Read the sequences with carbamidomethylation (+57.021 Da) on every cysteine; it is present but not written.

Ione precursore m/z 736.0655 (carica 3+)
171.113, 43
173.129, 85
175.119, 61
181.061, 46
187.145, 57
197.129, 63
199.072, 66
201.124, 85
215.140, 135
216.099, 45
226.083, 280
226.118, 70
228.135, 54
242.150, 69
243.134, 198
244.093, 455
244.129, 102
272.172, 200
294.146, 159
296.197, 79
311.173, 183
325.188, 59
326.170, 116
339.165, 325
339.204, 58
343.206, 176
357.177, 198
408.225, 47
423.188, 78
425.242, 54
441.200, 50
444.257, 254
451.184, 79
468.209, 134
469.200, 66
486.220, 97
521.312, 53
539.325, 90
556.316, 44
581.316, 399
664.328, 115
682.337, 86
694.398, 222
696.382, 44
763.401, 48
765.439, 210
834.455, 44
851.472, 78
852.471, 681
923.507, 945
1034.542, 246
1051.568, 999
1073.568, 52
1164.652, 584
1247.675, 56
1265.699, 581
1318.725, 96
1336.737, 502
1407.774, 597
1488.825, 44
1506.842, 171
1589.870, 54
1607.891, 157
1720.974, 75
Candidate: ENLELTVAATLQASALHTAPR 0.99
Backbone bonds with an ion: 19 of 20
Protein: Phosphoenolpyruvate carboxylase (ppc, A0ABY3Z4W4)
Protein's organism: Streptomyces rimosus
Neutral mass: 2205.175 Da
Residues the ladder does not order: E1-N2
Assigned peaks:
m/z 1051.568: y10
m/z 923.507: y9
m/z 852.471: y8
m/z 1407.774: y14
m/z 1164.652: y11
m/z 1265.699: y12
m/z 1336.737: y13
m/z 244.093: b2
m/z 581.316: y5
m/z 339.165: b3-18
m/z 226.083: b2-18
m/z 444.257: y4
m/z 1034.542: y10-17
m/z 694.398: y6
m/z 765.439: y7
m/z 272.172: y2
m/z 243.134: int(LE)
m/z 357.177: b3
m/z 343.206: y3
m/z 1506.842: y15
m/z 1607.891: y16
m/z 215.140: int(LT)
m/z 468.209: b4-18
m/z 244.129: int(AAT)
m/z 486.220: b4
m/z 1318.725: y13-18
m/z 682.337: b6-18
m/z 201.124: int(TV)
m/z 173.129: int(TV-28)
m/z 1720.974: y17
m/z 226.118: int(AAT-18)
m/z 242.150: int(LQ)
m/z 197.129: int(LT-18)
m/z 175.119: y1
m/z 187.145: int(LT-28)
m/z 1589.870: y16-18
m/z 228.135: int(NL)
m/z 216.099: a2
m/z 1488.825: y15-18
m/z 834.455: y8-18
m/z 171.113: int(VA)

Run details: Sample origin: Streptomyces rimosus subsp. rimosus. Sample details: material: cells. Enzyme: trypsin. The instrument in this experiment was Q Exactive HF. Charge deconvolution was applied to those fragments whose charge was readable.